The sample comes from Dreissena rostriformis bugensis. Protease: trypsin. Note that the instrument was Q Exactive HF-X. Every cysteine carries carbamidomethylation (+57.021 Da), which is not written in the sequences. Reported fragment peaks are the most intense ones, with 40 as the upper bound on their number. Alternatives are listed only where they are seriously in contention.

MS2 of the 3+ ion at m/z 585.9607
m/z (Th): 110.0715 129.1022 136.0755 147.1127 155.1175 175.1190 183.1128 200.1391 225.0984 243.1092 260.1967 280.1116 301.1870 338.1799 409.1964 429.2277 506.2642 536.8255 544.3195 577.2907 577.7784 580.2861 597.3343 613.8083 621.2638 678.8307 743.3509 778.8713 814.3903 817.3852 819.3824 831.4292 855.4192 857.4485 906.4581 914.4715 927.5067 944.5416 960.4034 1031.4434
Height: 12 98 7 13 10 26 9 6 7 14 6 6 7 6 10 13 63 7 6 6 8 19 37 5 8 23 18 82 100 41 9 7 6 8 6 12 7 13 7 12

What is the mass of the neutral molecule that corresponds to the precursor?
1754.860 Da, calculated as (m/z − 1.00728) × 3.

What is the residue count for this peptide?
The peptide is 15 residues long.

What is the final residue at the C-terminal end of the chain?
Residue: arginine (R).

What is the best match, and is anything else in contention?
KAAEMVDREEPPVER
Est. probability: 99%

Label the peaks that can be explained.
175.1190 = y1+; 597.3343 = y5+; 855.4192 = y7+; 506.2642 = y8++; 678.8307 = y11++; 743.3509 = y12++; 778.8713 = y13++; 814.3903 = y14++; 200.1391 = b2+; 183.1128 = b2-NH3+; 580.2861 = precursor-NH3+++

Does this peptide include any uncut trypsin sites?
Yes: after K1 and R8 (2 in all).

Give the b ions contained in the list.
b2.

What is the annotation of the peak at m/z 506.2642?
You are looking at y8++ at m/z 506.2642, which corresponds to the last 8 residues (REEPPVER), charge 2+.